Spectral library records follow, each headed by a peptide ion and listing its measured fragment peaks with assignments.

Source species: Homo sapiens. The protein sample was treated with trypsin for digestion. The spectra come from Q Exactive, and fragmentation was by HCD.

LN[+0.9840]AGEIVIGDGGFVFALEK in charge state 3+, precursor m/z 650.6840
129.103 31 y1-H2O
136.076 21
147.113 18 y1
159.092 21
173.129 16
175.120 15
185.166 26 internal IV-CO
187.072 19 internal N[+0.9840]A
201.124 21 a2
213.161 19 internal IV
219.149 24 internal FV-CO
229.119 18 b2
243.134 18 internal EI
247.144 16 internal FV
258.109 24 internal AGE
258.145 22 y2-H2O
276.156 27 y2
286.139 15 internal IGD
300.156 27 b3
371.193 16 internal AGEI
373.135 27 internal N[+0.9840]AGE
389.240 28 y3
460.277 51 y4
468.206 25 b5-H2O
485.236 15
486.221 50 b5
567.277 16
581.295 21 b6-H2O
585.290 33
599.307 33 b6
607.347 100 y5
680.369 17 b7-H2O
697.391 14
698.372 31 b7
706.415 69 y6
853.492 16 y7
910.504 26 y8
967.527 27 y9
1082.557 29 y10
1139.575 80 y11
Confidence in the match: confident, 98%

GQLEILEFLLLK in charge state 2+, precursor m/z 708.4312
129.066 12
129.103 22 y1-H2O
136.076 30
141.066 6
147.114 13 y1
152.035 10
159.093 12
169.061 28 b2-NH3
175.119 9
186.088 100 b2
199.182 7 internal IL-CO
201.124 11
215.141 13 internal LE-CO
227.177 9 internal IL
233.166 7
243.135 38 internal LE
254.150 10
260.198 13 y2
299.172 27 b3
311.832 6
356.219 11 internal LEI
373.281 11 y3
380.051 7
390.206 32 internal LEF
428.215 8 b4
444.245 7
464.294 7
476.543 8
486.369 11 y4
503.289 25 internal ILEF
595.359 7
616.372 12
632.331 10
729.468 8
762.481 23 y6
875.562 30 y7
988.653 30 y8
1027.124 11
1117.694 31 y9
1230.762 14 y10
Confidence in the match: confident, 99%

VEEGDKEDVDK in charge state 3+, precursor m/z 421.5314
129.103 32 y1-H2O
130.087 14 y1-NH3
147.114 19 y1
154.072 12
175.120 17
195.077 14
201.124 27 a2
210.026 100
226.120 10
229.119 12 b2
231.098 6
232.141 19
241.083 8
244.130 9 y2-H2O
262.141 17 y2
272.173 13
306.164 6
343.172 10
361.180 6
361.211 8 y3
367.193 10 y6++
389.161 9
403.670 5
411.686 5
412.183 6
412.678 15
417.246 10
424.705 6 y7++
453.214 13 y8++
464.175 11
476.238 8 y4
482.187 6
508.732 12 y9-H2O++
571.287 10
573.254 14 y10-H2O++
587.269 8 y5-H2O
605.279 15 y5
733.376 12 y6
818.405 18
905.423 10 y8
Confidence in the match: confident, 99%

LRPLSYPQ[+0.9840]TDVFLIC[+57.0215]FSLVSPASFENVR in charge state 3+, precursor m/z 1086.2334
175.120 8 y1
253.168 8 b2-NH3
280.113 6 internal C[+57.0215]F-CO
308.107 6 internal C[+57.0215]F
377.129 17 internal C[+57.0215]FS-H2O
388.231 7 y3
395.140 7 internal C[+57.0215]FS
443.178 13 internal PQ[+0.9840]TD
490.212 7
586.802 9 b10++
636.339 12 b11++
709.873 16 b12++
710.376 19 b12++ iso1
730.426 13 b6
731.439 7
751.376 6 y6
766.415 18 b13++
767.408 8
823.447 6
903.446 6
919.466 80 y8
989.469 7 y9-NH3
1006.498 100 y9
1011.521 6 b17-NH3++
1033.565 7
1105.568 58 y10
1172.592 16 b10
1218.653 17 y11
1271.672 17 b11
1305.688 23 y12
1418.732 15 b12
1452.748 12 y13
1454.768 6
1503.856 7
1531.829 16 b13
1533.817 9
1612.787 14 y14
1616.874 6
1644.912 19 b14
1726.861 7
Confidence in the match: probable, 90%

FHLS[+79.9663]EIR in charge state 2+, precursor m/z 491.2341
129.103 14
130.087 8
136.077 10
141.067 8
147.114 12
158.093 6 y1-NH3
159.077 11
159.093 5
166.062 16
175.120 25 y1
187.073 8
212.120 11
223.157 5 internal HL-CO
251.152 9 internal HL
257.141 21 a2
268.109 27
276.157 7
285.136 62 b2
288.204 36 y2
359.205 8
366.719 6
368.710 51 y6-H3PO4++
377.716 9
389.241 13
398.220 8 b3
408.196 6
417.250 5 y3
417.699 21 y6++
442.244 19 precursor-H3PO4++
446.238 12
449.216 5
486.269 24 y4-H3PO4
502.329 5
583.298 6
599.354 100 y5-H3PO4
617.365 7
649.398 9
732.432 7
736.415 5 y6-H3PO4
796.426 8
Confidence in the match: confident, 99%